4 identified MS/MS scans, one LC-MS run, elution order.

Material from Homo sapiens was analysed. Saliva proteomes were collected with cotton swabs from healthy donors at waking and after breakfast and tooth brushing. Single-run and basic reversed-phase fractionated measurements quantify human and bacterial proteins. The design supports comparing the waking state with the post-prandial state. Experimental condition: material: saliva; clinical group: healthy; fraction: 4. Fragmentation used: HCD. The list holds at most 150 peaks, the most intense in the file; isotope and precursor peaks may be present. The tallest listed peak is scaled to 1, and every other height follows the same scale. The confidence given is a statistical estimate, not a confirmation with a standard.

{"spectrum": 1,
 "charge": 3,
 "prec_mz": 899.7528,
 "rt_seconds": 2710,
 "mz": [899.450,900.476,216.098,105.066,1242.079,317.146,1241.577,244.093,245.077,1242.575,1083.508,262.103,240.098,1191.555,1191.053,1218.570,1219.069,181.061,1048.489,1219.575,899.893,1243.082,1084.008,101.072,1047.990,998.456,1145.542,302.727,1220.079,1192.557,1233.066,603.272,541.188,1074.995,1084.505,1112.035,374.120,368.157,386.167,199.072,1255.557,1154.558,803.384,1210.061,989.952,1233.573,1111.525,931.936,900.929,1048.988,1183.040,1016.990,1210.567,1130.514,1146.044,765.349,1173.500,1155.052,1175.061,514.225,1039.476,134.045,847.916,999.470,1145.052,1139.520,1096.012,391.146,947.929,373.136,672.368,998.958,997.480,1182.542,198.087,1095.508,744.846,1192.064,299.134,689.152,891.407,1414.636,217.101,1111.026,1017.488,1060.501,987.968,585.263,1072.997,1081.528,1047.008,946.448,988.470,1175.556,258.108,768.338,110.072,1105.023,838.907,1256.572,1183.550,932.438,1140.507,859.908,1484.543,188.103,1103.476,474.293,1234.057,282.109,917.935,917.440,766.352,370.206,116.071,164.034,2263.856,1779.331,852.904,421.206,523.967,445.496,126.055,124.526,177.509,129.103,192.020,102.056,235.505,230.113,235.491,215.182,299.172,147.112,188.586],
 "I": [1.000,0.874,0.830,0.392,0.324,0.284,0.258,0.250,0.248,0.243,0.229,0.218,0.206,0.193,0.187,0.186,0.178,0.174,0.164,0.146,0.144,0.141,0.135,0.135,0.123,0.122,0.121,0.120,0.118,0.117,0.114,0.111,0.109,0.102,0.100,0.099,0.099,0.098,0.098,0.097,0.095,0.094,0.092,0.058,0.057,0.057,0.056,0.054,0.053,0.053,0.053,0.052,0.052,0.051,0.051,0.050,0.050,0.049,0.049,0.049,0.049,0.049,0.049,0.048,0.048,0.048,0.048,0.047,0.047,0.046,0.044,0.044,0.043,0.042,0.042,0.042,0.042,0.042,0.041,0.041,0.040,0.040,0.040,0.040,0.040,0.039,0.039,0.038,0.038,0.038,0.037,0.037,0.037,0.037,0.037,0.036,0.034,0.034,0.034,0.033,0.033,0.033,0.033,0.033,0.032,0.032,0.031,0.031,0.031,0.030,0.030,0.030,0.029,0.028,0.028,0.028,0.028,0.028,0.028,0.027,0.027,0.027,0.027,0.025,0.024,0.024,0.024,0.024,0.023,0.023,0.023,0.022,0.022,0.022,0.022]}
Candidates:
1. SQTSQAVTGGHTQIQAGSHTETVEQD (90%)
Mods: none
Monoisotopic mass: 2696.2274 Da
Cleavages seen: 12 of 25
Stretches of unproven order: S1-Q2, S4-Q5, H11-Q13, I14-Q15, A16-V23
Annotation:
imm Q 101.072
imm E 102.056
imm H 110.072
y1 134.045
a2 188.103
b2-18 198.087
b2-17 199.072
b2 216.098
b2 M+1 217.101
int QT 230.113
int EQ-18 240.098
y2-18 244.093
y2-17 245.077
int EQ 258.108
y2 262.103
b3-18 299.134
int QAV 299.172
b3 317.146
int HTE 368.157
int QIQ 370.206
y3-18 373.136
y3-17 374.120
b4-18 386.167
y3 391.146
b5-18 514.225
b6-18 585.263
b6 603.272
b8 803.384
b10 917.440
y18^2 947.929
y19^2 998.456
y19^2 M+1 998.958
y20-17^2 1039.476
y20^2 1047.990
y20^2 M+1 1048.489
y20^2 M+2 1048.988
y21-17^2 1074.995
y21^2 1083.508
y21^2 M+1 1084.008
y21^2 M+2 1084.505
b22-18^2 1095.508
b22-18^2 M+1 1096.012
b23-18^2 1145.052
b23-17^2 1145.542
b23-17^2 M+1 1146.044
y11 1173.500
y23-17^2 1182.542
y23-17^2 M+1 1183.040
y23-17^2 M+2 1183.550
y23^2 1191.053
y23^2 M+1 1191.555
y23^2 M+2 1192.064
b24-17^2 1210.061
b24-17^2 M+1 1210.567
b24^2 1218.570
b24^2 M+1 1219.069
b24^2 M+2 1219.575
b24^2 M+3 1220.079
y24-17^2 1233.066
y24-17^2 M+1 1233.573
y24^2 1241.577
y24^2 M+1 1242.079
y24^2 M+2 1242.575
y24^2 M+3 1243.082
y13 1414.636

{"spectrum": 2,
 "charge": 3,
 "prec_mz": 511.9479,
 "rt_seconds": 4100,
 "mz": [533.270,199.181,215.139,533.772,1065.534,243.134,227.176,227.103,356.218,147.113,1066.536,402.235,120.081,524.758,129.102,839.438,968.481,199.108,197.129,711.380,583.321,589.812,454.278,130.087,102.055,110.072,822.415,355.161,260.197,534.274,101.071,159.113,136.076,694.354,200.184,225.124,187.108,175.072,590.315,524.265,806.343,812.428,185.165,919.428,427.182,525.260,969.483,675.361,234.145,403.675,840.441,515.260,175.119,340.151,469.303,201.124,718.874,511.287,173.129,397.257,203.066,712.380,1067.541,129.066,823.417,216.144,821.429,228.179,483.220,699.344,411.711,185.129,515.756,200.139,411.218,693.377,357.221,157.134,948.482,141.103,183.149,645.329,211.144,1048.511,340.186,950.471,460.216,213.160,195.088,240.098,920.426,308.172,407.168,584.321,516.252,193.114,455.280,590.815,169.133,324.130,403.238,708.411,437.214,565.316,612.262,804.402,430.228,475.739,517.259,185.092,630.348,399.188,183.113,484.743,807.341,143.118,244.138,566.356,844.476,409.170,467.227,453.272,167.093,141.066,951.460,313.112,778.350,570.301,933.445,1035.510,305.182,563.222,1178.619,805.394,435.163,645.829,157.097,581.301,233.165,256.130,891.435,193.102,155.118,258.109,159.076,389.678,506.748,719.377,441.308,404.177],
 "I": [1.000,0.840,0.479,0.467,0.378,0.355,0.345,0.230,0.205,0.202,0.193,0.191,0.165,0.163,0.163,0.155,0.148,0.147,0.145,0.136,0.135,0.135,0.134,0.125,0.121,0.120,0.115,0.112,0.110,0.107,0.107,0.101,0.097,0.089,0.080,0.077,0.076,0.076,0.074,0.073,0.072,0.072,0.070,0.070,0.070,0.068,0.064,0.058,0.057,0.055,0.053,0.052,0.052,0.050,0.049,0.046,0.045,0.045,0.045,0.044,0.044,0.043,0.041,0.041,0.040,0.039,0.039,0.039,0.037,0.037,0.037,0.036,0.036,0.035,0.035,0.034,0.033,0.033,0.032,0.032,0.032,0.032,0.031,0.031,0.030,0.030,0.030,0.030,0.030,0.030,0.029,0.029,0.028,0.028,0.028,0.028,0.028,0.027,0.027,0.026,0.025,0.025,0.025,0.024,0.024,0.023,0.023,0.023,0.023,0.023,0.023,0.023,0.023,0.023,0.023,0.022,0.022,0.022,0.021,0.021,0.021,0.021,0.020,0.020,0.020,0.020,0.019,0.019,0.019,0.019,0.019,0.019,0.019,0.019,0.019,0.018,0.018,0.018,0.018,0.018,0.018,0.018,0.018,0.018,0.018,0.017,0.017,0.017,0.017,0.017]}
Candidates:
1. LLELPEQQEGHLK (99%)
Mods: none
Monoisotopic mass: 1532.8199 Da
Cleavages seen: 11 of 12
Stretches of unproven order: none
Annotation:
imm Q 101.071
imm E 102.055
imm H 110.072
y1-18 129.102
y1-17 130.087
y1 147.113
int GH-28 167.093
int LP-28 183.149
int GH 195.088
int PE-28 199.108
a2 199.181
a2 M+1 200.184
int LP 211.144
int LE-28 215.139
int LE-28 M+1 216.144
int LE-18 225.124
int PE 227.103
b2 227.176
b2 M+1 228.179
int EQ-18 240.098
int LE 243.134
int LE M+1 244.138
int EQ 258.109
y2 260.197
int GHL 308.172
int EGH 324.130
int ELP 340.186
int PEQ 355.161
b3 356.218
b3 M+1 357.221
y3 397.257
y7-18^2 411.218
y7-17^2 411.711
int EGHL 437.214
a4 441.308
int LELP 453.272
y4 454.278
y4 M+1 455.280
b4 469.303
y8-18^2 475.739
int PEQQ 483.220
y8^2 484.743
y9-18^2 524.265
y9-17^2 524.758
y9-17^2 M+1 525.260
y9^2 533.270
y9^2 M+1 533.772
y9^2 M+2 534.274
b5 566.356
y10-17^2 581.301
y5 583.321
y5 M+1 584.321
y10^2 589.812
y10^2 M+1 590.315
y10^2 M+2 590.815
int PEQQE 612.262
y11-18^2 645.329
y11-18^2 M+1 645.829
y6 711.380
y6 M+1 712.380
y7-18 821.429
y7-17 822.415
y7-17 M+1 823.417
y7 839.438
y7 M+1 840.441
y8-18 950.471
y8-17 951.460
y8 968.481
y8 M+1 969.483
y9-17 1048.511
y9 1065.534
y9 M+1 1066.536
y9 M+2 1067.541
y10 1178.619

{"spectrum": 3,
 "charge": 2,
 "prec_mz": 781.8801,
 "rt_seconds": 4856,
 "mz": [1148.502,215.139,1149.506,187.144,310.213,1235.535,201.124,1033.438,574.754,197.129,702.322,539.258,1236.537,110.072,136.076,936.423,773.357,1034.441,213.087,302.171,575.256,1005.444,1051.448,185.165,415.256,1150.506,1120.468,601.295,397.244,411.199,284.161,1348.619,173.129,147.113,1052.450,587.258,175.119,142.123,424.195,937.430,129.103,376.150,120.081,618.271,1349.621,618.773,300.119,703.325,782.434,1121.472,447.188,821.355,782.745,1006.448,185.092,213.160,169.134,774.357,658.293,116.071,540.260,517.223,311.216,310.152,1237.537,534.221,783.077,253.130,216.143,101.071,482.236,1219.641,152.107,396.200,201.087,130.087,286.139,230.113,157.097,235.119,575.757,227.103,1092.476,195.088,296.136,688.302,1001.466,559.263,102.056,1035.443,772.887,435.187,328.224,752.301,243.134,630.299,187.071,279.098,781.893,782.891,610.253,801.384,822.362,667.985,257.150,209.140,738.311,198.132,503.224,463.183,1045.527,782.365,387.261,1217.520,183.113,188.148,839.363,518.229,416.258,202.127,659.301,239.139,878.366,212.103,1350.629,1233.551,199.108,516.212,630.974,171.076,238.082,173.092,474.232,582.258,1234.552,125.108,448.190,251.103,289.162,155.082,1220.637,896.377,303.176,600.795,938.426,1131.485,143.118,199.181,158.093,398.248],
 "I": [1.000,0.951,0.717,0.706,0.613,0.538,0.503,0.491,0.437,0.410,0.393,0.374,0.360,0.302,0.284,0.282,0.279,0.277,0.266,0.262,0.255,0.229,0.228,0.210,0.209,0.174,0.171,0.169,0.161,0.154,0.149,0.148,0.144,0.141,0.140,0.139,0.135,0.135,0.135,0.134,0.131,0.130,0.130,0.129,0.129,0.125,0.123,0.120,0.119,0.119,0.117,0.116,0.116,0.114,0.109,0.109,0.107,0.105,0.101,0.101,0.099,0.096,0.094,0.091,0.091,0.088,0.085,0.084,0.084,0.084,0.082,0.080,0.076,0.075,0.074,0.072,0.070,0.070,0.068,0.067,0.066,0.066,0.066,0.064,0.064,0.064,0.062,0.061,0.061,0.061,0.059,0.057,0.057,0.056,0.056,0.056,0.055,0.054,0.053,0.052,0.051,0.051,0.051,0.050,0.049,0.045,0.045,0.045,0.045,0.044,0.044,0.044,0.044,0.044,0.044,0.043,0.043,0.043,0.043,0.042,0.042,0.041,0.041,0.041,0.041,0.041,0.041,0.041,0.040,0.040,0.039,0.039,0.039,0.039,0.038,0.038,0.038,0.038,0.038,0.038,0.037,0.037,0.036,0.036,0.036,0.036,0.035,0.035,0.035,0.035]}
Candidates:
1. LTISPDYAYGATGHP (99%)
Mods: none
Monoisotopic mass: 1561.7413 Da
Cleavages seen: 13 of 14
Stretches of unproven order: L1-T2
Annotation:
imm H 110.072
y1 116.071
imm Y 136.076
int AT-18 155.082
int SP-28 157.097
int AT 173.092
int IS-28 173.129
int IS-18 183.113
int SP 185.092
a2 187.144
a2 M+1 188.148
int GH 195.088
b2-18 197.129
b2-18 M+1 198.132
int IS 201.124
int IS M+1 202.127
int GAT-18 212.103
int PD 213.087
b2 215.139
b2 M+1 216.143
int GAT 230.113
y2-18 235.119
int DY-28 251.103
y2 253.130
int DY 279.098
int TIS-18 284.161
int TGH 296.136
int SPD 300.119
int TIS 302.171
int TIS M+1 303.176
y3 310.152
b3-18 310.213
b3-18 M+1 311.216
b3 328.224
int PDY 376.150
a4 387.261
b4-18 397.244
b4-18 M+1 398.248
y4 411.199
b4 415.256
b4 M+1 416.258
int PDYA 447.188
int PDYA M+1 448.190
int SPDY 463.183
y5 482.236
y10-18^2 517.223
y6 539.258
y6 M+1 540.260
y11^2 574.754
y11^2 M+1 575.256
y11^2 M+2 575.757
int PDYAY 610.253
y12^2 618.271
y12^2 M+1 618.773
y7 702.322
y7 M+1 703.325
y8 773.357
y8 M+1 774.357
y9 936.423
y9 M+1 937.430
y9 M+2 938.426
y10-18 1033.438
y10-18 M+1 1034.441
y10-18 M+2 1035.443
y10 1051.448
y10 M+1 1052.450
y11 1148.502
y11 M+1 1149.506
y11 M+2 1150.506
y12-18 1217.520
y12 1235.535
y12 M+1 1236.537
y12 M+2 1237.537
y13 1348.619
y13 M+1 1349.621
y13 M+2 1350.629

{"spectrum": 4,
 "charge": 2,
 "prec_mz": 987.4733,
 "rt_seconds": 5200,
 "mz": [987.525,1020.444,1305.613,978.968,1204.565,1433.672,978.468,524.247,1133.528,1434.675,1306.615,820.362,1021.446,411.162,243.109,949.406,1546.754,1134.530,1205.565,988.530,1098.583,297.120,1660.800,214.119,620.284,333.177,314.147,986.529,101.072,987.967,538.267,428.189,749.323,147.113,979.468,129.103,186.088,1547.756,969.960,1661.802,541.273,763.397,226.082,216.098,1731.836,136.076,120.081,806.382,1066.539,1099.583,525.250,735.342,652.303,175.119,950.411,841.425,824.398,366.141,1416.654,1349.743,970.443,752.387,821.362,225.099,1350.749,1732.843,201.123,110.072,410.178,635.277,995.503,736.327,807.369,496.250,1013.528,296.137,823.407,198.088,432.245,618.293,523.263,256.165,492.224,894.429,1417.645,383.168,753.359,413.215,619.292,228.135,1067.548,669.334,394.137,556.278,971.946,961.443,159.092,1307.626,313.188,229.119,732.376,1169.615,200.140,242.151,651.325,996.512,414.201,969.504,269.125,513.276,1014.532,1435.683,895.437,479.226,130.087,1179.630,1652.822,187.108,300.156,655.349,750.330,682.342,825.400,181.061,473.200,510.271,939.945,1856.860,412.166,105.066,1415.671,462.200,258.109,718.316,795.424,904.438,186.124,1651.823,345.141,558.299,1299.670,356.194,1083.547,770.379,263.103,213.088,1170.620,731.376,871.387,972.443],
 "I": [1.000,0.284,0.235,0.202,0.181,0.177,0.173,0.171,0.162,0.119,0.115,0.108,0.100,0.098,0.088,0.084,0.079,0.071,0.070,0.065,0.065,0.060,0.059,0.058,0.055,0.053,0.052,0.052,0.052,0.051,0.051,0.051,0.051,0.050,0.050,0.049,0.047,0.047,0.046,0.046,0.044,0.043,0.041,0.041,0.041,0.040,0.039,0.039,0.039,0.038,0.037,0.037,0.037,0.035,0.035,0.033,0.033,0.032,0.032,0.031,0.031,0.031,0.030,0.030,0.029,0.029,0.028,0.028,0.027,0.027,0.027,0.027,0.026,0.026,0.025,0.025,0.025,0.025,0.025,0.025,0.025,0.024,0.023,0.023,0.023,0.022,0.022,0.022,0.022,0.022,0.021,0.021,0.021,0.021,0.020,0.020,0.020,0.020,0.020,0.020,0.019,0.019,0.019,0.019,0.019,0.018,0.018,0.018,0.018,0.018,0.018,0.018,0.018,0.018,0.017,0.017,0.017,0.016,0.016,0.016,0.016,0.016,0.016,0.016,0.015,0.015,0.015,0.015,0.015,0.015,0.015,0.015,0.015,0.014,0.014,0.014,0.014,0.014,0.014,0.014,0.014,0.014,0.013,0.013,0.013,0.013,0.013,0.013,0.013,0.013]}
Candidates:
1. QNANLQTAIAEAEQRGEM (99%)
Mods: none
Monoisotopic mass: 1972.9273 Da
Cleavages seen: 13 of 17
Stretches of unproven order: Q1-N2, R15-M18
Annotation:
a1 101.072
int NA 186.088
int NL-28 200.140
b2-18 225.099
b2-17 226.082
int NL 228.135
int LQ 242.151
b2 243.109
int AIA 256.165
int EQ 258.109
b3-18 296.137
b3-17 297.120
b3 314.147
int NLQ 356.194
b4-18 410.178
b4-17 411.162
b4-17 M+1 412.166
int NANL 413.215
b4 428.189
y4 492.224
a5 513.276
b5-18 523.263
b5-17 524.247
b5-17 M+1 525.250
b5 541.273
y5 620.284
b6-18 651.325
b6-17 652.303
b6 669.334
y6 749.323
y6 M+1 750.330
b7-17 753.359
b7 770.379
y7 820.362
y7 M+1 821.362
b8-18 823.407
b8-17 824.398
b8-17 M+1 825.400
b8 841.425
b17-17^2 904.438
y8 949.406
y8 M+1 950.411
precursor-18^2 978.468
precursor-18^2 M+1 978.968
precursor-18^2 M+2 979.468
y9 1020.444
y9 M+1 1021.446
y10 1133.528
y10 M+1 1134.530
y11 1204.565
y11 M+1 1205.565
y12 1305.613
y12 M+1 1306.615
y12 M+2 1307.626
y13-18 1415.671
y13-17 1416.654
y13 1433.672
y13 M+1 1434.675
y13 M+2 1435.683
y14 1546.754
y14 M+1 1547.756
y15 1660.800
y15 M+1 1661.802
y16 1731.836
y16 M+1 1732.843